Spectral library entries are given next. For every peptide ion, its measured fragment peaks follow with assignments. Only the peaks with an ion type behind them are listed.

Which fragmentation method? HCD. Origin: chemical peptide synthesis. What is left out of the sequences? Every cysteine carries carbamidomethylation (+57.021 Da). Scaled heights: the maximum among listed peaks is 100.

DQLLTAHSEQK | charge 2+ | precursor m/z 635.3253
129.1019 5 y1-H2O
147.1125 15 y1
226.0819 10 b2-H2O
227.0661 8 b2-NH3
244.0925 100 b2
257.1613 5 y2-H2O
258.1437 6 y2-NH3
275.1714 18 y2
357.1768 80 b3
404.2142 5 y3
457.2427 10 y8^2
470.2611 13 b4
491.2456 14 y4
513.7833 38 y9^2
568.8075 9 y10-H2O^2
569.2969 15 y10-NH3^2
571.3043 10 b5
577.8127 26 y10^2
624.3334 7 b6-H2O
626.3204 54 prec-H2O^2
628.3057 17 y5
699.3428 24 y6
779.4086 12 b7
800.3892 87 y7
913.4724 68 y8
995.4745 19 b9
1026.5581 39 y9
1123.5361 12 b10
Posterior probability: 0.99

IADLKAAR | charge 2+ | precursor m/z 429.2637
157.1338 20 a2
175.1191 4 y1
185.1286 27 b2
246.1565 4 y2
279.6899 19 y5^2
300.1554 38 b3
317.1931 26 y3
328.1969 1 y6-H2O^2
337.2033 65 y6^2
363.7159 1 y7-H2O^2
372.7220 100 y7^2
385.2448 11 a4
413.2392 9 b4
420.2593 11 prec-H2O^2
445.2883 38 y4
541.3365 2 b5
558.3725 28 y5
612.3699 2 b6
655.3909 1 y6-H2O
656.3789 1 y6-NH3
673.3997 55 y6
683.4096 2 b7
727.4166 1 y7-NH3
744.4350 22 y7
Posterior probability: 0.99

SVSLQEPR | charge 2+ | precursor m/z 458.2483
159.1128 63 a2
173.1285 5 internal SL-CO
175.1193 1 y1
187.1077 30 b2
201.1233 5 internal SL
256.1288 4 b3-H2O
258.1083 2 internal QE
265.1401 2 y4^2
272.1716 10 y2
274.1396 6 b3
321.6815 1 y5^2
329.1824 2 internal SLQ
356.1926 1 y6-H2O^2
365.1978 5 y6^2
369.2127 3 b4-H2O
401.2139 7 y3
449.2421 6 prec-H2O^2
511.2615 1 y4-H2O
512.2429 1 y4-NH3
529.2729 26 y4
642.3566 11 y5
711.3794 1 y6-H2O
712.3655 1 y6-NH3
729.3885 100 y6
Posterior probability: 0.99